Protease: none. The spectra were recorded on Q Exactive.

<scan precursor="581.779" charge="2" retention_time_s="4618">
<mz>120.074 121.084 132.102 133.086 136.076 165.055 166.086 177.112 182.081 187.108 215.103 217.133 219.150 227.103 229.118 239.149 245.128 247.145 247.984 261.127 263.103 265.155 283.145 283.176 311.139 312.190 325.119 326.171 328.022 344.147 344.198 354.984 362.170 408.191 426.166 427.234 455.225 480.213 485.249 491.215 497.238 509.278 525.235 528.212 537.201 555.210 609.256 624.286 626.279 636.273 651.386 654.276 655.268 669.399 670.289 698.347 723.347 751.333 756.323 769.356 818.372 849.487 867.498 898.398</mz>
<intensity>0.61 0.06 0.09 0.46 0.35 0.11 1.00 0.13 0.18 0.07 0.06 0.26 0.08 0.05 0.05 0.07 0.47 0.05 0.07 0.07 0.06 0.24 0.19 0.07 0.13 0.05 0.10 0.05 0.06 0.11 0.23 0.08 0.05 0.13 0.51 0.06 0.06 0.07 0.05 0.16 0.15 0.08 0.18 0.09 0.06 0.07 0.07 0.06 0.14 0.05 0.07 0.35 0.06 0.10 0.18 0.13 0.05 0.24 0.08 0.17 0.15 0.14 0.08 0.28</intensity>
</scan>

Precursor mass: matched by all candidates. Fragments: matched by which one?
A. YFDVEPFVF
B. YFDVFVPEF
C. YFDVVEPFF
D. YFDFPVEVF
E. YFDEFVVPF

Which one? A, YFDVEPFVF.

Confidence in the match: secure
Assigned peaks: Imm-Y (136.076) | y1 (166.086) | y2-H2O (247.145) | y2 (265.155) | a2 (283.145) | b2 (311.139) | internal-VEP (326.171) | internal-DVE (344.147) | internal-PFV (344.198) | internal-FDV (362.170) | b3 (426.166) | internal-FDVE (491.215) | a4 (497.238) | y4 (509.278) | b4 (525.235) | a5 (626.279) | b5 (654.276) | b6 (751.333) | b7 (898.398)